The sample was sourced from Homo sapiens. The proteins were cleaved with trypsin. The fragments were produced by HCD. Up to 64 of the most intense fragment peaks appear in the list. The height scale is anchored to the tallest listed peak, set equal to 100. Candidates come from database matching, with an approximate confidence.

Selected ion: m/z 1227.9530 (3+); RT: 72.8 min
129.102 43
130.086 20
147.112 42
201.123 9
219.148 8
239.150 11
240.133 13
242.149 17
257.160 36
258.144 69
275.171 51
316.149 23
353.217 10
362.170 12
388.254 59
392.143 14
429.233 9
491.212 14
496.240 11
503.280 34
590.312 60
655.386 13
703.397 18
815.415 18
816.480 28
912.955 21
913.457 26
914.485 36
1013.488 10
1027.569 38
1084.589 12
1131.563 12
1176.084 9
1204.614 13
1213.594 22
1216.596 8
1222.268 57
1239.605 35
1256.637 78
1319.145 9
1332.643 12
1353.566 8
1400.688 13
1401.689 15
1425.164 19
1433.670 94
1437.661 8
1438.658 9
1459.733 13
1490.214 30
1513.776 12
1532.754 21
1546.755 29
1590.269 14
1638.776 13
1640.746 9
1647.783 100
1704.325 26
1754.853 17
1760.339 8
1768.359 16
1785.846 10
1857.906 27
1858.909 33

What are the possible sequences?
RGITNLC[Carbamidomethyl]VIGGDGSLTGADTFRSEWSDLLSDLQK [very high]

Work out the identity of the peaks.
ion	m/z
y1-H2O	129.102
y1-NH3	130.086
y1	147.112
internal SL	201.123
internal LQ	242.149
y2-H2O	257.160
y2-NH3	258.144
y2	275.171
internal SDL	316.149
y3	388.254
internal SDLL	429.233
y4	503.280
y5	590.312
b6	655.386
y6	703.397
b7	815.415
y7	816.480
y15 2+	912.955
y15 2+ 13C	913.457
b8	914.485
b9	1027.569
b10	1084.589
b22 2+	1131.563
y21-H2O 2+	1176.084
y10	1204.614
y22 2+	1213.594
precursor-NH3 3+	1222.268
b24 2+	1239.605
b12	1256.637
b25 2+	1332.643
b14	1400.688
b14 13C	1401.689
b27-NH3 2+	1425.164
b27 2+	1433.670
b28 2+	1490.214
b15	1513.776
b29 2+	1546.755
b30 2+	1590.269
b31-H2O 2+	1638.776
b31 2+	1647.783
b32 2+	1704.325
y33-NH3 2+	1754.853
b33 2+	1768.359
b19	1857.906
b19 13C	1858.909
Likely also present: VFDEFKPLVEEPQNLIKQNC[Carbamidomethyl]ELFEQLGEYK, 3+, precursor 1228.62. Ions: b3 362.170, b4 491.212, y4 496.240, y8 1013.488, y14 1785.846